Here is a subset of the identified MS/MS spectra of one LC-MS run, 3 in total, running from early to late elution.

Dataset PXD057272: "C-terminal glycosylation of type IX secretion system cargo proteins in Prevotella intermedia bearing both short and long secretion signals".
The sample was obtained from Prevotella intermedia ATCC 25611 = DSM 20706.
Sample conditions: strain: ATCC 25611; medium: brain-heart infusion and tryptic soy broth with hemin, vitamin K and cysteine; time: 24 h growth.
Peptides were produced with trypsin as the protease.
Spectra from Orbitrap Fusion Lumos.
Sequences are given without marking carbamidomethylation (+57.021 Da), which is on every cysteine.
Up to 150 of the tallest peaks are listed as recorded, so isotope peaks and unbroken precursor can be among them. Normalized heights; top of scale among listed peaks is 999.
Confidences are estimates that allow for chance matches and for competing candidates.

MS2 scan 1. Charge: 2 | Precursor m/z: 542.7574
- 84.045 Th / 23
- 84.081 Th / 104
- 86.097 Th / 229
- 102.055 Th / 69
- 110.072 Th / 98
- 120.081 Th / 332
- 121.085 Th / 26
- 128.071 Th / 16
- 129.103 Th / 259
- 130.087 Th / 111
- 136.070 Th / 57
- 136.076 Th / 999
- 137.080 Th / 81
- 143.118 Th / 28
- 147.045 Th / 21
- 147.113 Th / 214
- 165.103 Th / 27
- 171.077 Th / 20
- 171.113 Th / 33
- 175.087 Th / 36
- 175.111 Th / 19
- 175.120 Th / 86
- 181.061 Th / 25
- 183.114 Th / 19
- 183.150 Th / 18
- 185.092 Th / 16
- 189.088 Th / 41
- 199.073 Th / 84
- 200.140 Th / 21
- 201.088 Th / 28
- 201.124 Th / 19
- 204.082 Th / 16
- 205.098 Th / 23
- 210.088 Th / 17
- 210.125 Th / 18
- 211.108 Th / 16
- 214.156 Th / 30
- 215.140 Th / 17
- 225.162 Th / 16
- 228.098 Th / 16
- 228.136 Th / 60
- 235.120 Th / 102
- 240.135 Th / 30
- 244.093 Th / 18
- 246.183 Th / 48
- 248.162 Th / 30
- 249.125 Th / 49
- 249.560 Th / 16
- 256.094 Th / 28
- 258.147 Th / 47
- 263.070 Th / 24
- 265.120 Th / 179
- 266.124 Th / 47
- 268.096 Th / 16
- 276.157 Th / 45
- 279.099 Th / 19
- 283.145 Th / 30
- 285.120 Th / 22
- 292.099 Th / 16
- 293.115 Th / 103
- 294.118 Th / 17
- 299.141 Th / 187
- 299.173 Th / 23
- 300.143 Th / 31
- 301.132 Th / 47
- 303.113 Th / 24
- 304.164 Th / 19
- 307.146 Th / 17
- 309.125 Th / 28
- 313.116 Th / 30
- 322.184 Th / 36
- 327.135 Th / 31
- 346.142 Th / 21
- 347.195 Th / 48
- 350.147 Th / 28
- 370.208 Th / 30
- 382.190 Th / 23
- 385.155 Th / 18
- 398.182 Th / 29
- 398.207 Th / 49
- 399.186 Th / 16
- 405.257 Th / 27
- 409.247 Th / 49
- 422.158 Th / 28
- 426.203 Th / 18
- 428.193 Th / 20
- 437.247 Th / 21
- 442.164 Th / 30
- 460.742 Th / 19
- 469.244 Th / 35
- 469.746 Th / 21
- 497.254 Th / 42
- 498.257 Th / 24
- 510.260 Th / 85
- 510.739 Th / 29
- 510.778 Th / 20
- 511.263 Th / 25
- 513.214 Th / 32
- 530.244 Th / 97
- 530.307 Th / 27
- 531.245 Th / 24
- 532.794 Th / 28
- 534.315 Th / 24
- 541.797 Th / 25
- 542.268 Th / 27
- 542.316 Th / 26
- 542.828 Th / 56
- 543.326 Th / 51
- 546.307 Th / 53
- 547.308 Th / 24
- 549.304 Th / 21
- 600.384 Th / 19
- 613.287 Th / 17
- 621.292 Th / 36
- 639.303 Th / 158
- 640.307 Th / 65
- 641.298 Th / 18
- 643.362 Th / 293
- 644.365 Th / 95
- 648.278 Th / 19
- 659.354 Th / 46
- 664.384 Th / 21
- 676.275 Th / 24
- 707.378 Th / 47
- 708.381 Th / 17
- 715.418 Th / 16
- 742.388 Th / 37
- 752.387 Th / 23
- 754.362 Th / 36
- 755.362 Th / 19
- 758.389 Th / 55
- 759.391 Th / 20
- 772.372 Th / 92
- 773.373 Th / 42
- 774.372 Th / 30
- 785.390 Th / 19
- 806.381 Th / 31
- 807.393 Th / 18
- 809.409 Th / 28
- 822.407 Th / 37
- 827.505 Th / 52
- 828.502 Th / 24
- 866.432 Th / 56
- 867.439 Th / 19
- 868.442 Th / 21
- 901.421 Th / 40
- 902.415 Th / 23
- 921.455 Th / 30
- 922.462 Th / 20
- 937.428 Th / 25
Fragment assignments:
m/z 84.045: imm(E-H2O)
m/z 84.081: imm(K-NH3)
m/z 86.097: imm(L/I)
m/z 102.055: a1
m/z 129.103: y1-H2O
m/z 130.087: y1-NH3
m/z 136.076: imm(Y)
m/z 137.080: imm(Y) iso1
m/z 147.113: y1
m/z 189.088: a2
m/z 199.073: b2-H2O
m/z 228.136: internal GGI
m/z 256.094: b3-H2O
m/z 258.147: y2-H2O
m/z 276.157: y2
m/z 313.116: b4-H2O
m/z 347.195: y3
m/z 426.203: b5-H2O
m/z 510.260: y4
m/z 511.263: y4 iso1
m/z 621.292: y5-H2O
m/z 639.303: y5
m/z 640.307: y5 iso1
m/z 752.387: y6
m/z 809.409: y7
m/z 866.432: y8
m/z 867.439: y8 iso1
m/z 868.442: y8 iso2
Sequences that fit:
1. ESGGIEYAEK picked at isotope +2 [high]
Bonds covered: 8 of 9

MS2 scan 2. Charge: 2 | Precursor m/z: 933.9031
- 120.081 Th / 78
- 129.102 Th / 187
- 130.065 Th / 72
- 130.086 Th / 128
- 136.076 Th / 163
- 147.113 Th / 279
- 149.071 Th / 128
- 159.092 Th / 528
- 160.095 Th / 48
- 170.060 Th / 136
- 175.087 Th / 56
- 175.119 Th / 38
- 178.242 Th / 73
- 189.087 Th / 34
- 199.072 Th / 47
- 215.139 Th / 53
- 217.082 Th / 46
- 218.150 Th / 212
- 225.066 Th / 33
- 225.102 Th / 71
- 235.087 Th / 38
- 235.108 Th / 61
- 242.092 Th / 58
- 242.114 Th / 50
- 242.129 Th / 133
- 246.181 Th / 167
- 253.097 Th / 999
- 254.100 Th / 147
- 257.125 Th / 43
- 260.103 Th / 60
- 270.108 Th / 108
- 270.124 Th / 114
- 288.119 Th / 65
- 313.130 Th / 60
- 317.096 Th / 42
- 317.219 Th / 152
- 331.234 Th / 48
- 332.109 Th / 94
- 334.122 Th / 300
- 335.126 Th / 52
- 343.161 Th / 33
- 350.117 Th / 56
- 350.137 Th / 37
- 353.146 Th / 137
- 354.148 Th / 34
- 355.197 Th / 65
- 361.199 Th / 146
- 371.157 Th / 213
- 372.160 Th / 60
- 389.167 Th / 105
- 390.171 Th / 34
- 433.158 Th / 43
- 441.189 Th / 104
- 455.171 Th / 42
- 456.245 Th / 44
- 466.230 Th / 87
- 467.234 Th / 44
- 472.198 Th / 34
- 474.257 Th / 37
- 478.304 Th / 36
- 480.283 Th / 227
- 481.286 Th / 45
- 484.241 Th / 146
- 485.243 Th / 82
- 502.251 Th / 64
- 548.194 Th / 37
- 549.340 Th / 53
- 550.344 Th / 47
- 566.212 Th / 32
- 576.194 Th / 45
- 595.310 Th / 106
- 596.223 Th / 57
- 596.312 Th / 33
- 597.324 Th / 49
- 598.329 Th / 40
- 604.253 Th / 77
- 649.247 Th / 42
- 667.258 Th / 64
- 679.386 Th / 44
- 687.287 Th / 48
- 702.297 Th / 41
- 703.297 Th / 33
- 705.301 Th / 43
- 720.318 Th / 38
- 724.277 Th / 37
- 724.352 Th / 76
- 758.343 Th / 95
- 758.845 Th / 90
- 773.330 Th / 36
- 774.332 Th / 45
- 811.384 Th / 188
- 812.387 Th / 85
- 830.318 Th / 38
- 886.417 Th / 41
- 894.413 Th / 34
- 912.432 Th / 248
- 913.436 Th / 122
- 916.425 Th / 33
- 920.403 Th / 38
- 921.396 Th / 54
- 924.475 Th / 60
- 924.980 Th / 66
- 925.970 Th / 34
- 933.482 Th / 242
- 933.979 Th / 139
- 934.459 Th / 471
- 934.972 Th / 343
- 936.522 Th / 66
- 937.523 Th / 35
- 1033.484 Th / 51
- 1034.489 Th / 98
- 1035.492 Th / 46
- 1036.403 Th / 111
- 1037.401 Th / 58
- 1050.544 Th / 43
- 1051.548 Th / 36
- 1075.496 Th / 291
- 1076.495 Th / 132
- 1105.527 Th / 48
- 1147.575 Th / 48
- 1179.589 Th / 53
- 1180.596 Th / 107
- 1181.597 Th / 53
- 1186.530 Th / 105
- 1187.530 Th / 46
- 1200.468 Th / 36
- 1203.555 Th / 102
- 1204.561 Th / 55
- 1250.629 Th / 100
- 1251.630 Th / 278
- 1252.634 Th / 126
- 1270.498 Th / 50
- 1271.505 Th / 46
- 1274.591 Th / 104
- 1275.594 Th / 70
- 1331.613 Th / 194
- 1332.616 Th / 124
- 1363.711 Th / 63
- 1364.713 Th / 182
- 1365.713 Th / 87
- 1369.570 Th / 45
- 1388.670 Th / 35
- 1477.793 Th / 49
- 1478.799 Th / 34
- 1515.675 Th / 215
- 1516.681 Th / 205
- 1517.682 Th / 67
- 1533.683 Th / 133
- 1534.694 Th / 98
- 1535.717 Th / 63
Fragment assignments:
m/z 129.102: y1-H2O
m/z 130.086: y1-NH3
m/z 136.076: imm(Y)
m/z 147.113: y1
m/z 159.092: imm(W)
m/z 160.095: imm(W) iso1
m/z 246.181: y2
m/z 257.125: internal GAQ
m/z 270.124: b2-CH4SO
m/z 317.219: y3
m/z 332.109: internal SED
m/z 334.122: b2
m/z 335.126: b2 iso1
m/z 350.137: internal DYA
m/z 433.158: internal TSED
m/z 472.198: b3-CH4SO
m/z 480.283: y4
m/z 481.286: y4 iso1
m/z 595.310: y5
m/z 596.312: y5 iso1
m/z 724.352: y6
m/z 758.343: y13-H2O++
m/z 758.845: y13-H2O++ iso1
m/z 811.384: y7
m/z 812.387: y7 iso1
m/z 912.432: y8
m/z 913.436: y8 iso1
m/z 1075.496: y9
m/z 1076.495: y9 iso1
m/z 1186.530: y10-NH3
m/z 1187.530: y10-NH3 iso1
m/z 1203.555: y10
m/z 1204.561: y10 iso1
m/z 1274.591: y11
m/z 1275.594: y11 iso1
m/z 1331.613: y12
m/z 1332.616: y12 iso1
m/z 1515.675: y13-H2O
m/z 1516.681: y13-H2O iso1
m/z 1517.682: y13-H2O iso2
m/z 1533.683: y13
m/z 1534.694: y13 iso1
Sequences that fit:
1. WM(ox)W(ox)GAQYTSEDYAVK [fairly high]
Bonds covered: 13 of 14

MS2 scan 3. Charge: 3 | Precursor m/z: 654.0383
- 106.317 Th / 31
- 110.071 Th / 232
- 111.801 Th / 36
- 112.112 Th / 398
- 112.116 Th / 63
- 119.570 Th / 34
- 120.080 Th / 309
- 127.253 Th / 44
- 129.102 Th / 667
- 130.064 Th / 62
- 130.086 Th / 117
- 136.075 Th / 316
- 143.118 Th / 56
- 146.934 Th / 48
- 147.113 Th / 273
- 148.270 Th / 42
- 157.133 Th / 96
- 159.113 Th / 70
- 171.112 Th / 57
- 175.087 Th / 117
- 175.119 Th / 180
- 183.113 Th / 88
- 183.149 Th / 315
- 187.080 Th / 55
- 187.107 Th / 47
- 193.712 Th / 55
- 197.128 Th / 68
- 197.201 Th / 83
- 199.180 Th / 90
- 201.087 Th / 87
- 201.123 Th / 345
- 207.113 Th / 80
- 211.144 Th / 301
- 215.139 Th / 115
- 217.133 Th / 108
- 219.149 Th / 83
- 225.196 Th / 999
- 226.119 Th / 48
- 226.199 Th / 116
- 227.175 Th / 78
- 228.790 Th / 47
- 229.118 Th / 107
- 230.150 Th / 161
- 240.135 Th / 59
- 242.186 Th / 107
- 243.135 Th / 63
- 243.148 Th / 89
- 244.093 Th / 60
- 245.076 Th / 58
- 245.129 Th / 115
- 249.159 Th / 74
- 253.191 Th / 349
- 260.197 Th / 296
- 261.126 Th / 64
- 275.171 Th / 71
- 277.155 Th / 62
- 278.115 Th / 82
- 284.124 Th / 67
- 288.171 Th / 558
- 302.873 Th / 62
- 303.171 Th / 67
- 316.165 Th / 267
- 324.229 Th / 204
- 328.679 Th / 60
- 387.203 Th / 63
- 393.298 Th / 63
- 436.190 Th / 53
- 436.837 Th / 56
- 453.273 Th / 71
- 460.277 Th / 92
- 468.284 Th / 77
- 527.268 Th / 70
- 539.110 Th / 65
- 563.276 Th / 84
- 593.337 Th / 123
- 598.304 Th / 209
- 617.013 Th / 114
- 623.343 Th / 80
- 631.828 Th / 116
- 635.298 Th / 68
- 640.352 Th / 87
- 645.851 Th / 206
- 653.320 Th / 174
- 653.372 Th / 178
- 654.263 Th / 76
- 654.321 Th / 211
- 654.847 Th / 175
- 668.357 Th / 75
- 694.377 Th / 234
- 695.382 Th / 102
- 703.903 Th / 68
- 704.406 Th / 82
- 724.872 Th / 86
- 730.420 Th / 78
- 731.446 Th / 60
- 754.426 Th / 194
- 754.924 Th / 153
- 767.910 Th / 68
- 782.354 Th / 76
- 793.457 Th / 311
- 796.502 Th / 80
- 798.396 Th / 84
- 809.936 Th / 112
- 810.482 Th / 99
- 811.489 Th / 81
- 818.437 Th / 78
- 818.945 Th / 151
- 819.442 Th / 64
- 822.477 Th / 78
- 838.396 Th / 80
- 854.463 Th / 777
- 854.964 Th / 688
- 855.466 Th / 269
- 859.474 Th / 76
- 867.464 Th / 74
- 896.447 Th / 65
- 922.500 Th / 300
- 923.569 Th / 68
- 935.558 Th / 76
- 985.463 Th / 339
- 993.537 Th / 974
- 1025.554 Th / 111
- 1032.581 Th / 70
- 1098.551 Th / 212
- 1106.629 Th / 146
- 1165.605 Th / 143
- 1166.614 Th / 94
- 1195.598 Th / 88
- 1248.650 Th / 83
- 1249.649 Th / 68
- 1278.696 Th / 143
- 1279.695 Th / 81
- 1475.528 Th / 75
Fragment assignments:
m/z 112.112: a1
m/z 129.102: y1-H2O
m/z 130.086: y1-NH3
m/z 136.075: imm(Y)
m/z 147.113: y1
m/z 225.196: a2
m/z 226.199: a2 iso1
m/z 242.186: y2-H2O
m/z 253.191: b2
m/z 260.197: y2
m/z 303.171: y5-H2O++
m/z 324.229: b3
m/z 453.273: b4
m/z 460.277: y4
m/z 468.284: y8++
m/z 623.343: y5
m/z 694.377: y6
m/z 695.382: y6 iso1
m/z 703.903: y12++
m/z 704.406: y12++ iso1
m/z 754.426: y13++
m/z 754.924: y13++ iso1
m/z 809.936: y14-H2O++
m/z 818.945: y14++
m/z 819.442: y14++ iso1
m/z 822.477: y7
m/z 854.463: y15++
m/z 854.964: y15++ iso1
m/z 855.466: y15++ iso2
m/z 935.558: y8
m/z 1025.554: b9
m/z 1032.581: y9-H2O
m/z 1165.605: y10
m/z 1166.614: y10 iso1
m/z 1278.696: y11
m/z 1279.695: y11 iso1
Sequences that fit:
1. (+26)-ILAETKLDDLKAYAEIK [fairly high]
Bonds covered: 13 of 16